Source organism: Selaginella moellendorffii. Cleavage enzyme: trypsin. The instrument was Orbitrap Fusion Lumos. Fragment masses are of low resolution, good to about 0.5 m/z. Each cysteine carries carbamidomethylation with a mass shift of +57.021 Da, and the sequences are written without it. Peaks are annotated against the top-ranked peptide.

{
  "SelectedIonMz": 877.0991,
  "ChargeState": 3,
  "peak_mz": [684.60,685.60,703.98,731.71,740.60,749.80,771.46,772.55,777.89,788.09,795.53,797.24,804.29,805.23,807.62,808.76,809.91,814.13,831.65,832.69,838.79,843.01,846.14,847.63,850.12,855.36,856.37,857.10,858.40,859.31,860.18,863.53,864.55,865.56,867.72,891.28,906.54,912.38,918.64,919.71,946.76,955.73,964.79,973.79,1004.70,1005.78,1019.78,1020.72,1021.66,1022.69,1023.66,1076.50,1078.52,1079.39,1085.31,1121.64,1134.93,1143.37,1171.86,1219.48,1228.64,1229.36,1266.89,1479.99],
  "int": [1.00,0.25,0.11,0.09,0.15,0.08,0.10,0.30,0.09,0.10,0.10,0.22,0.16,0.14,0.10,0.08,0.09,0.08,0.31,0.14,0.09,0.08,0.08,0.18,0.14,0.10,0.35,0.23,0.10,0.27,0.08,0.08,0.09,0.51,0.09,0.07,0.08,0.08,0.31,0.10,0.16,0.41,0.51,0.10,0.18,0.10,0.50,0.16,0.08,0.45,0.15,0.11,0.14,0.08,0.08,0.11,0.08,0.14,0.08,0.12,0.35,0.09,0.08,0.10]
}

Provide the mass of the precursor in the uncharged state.
2628.275 Da, which is the difference m/z − 1.00728 multiplied by 3.

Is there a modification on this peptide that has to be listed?
Yes - oxidation on M20.

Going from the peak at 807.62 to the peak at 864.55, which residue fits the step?
The separation is 56.93, consistent with glycine (G) at residue mass 57.02.

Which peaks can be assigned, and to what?
- 684.60: y6
- 964.79: b20-H2O++
- 1019.78: y9
- 1022.69: b11
- 955.73: y19++
- 856.37: b18++
- 918.64: y8
- 831.65: y7
- 685.60: y6 isotope
- 797.24: b17-H2O++
- 1020.72: y9 isotope
- 1023.66: b11 isotope
- 1143.37: b23++
- 832.69: y7 isotope
- 855.36: y16++
- 973.79: b20++
- 807.62: b8
- 919.71: y8 isotope
- 864.55: b9
- 1085.31: y22++
- 912.38: y18++
- 1171.86: b24++
- 749.80: b16++
- 846.14: y16-H2O++
- 891.28: b19-H2O++

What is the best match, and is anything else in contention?
SPLYGTTSGGTPFSGSLTSM(+15.99)PLEGLR
Confidence: confident, 99%

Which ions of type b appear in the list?
b8, b9, b11, b16, b18, b20, b23 and b24.

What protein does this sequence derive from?
Jacalin-type lectin domain-containing protein (SELMODRAFT_441296, D8RIC7), residues 66 to 91.

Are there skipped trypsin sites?
No.

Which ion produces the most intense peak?
That's y6 at m/z 684.60, in other words the last 6 residues (PLEGLR), charge 1+.